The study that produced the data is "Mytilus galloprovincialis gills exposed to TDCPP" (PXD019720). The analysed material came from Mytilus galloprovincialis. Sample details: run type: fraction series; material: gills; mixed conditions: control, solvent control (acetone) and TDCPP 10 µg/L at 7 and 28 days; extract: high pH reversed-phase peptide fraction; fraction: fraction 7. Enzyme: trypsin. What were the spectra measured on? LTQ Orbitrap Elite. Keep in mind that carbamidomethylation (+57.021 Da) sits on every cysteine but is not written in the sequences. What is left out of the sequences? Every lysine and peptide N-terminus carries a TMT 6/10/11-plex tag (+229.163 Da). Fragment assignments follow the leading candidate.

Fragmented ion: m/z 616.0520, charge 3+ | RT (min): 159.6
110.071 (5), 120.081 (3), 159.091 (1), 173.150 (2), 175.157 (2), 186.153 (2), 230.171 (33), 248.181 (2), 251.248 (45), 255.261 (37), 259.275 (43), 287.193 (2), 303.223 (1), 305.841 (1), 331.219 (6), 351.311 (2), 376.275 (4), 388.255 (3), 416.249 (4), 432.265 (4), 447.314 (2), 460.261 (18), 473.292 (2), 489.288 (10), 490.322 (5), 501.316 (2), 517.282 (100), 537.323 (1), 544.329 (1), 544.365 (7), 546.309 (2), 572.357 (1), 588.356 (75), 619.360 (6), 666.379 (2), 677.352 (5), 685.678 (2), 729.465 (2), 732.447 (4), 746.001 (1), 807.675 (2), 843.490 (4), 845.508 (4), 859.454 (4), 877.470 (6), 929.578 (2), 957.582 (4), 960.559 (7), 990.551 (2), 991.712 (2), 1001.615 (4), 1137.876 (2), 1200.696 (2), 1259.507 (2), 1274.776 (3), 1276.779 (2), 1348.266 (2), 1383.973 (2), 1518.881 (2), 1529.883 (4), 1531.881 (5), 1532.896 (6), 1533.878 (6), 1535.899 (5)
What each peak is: 376.275 is y1 +K, 490.322 is y2 +N, 619.360 is y3 +E, 732.447 is y4 +I, 960.559 is y6 +DI, 416.249 is b1 +W, 1001.615 is b4 +LKD, 501.316 is b4++, 473.292 is y2-NH3, 388.255 is a1, 159.091 is immonium W, 230.171 is intact tag
Interpretation: WLKDIIENK, 90%
Mods: only the fixed ones
Calculated mass: 1845.1333 Da
Share of listed intensity explained: 14%
Cleavages seen: 7 of 8
Observed mass: 1845.134 Da
Order not fixed by the main ion series: L2-K3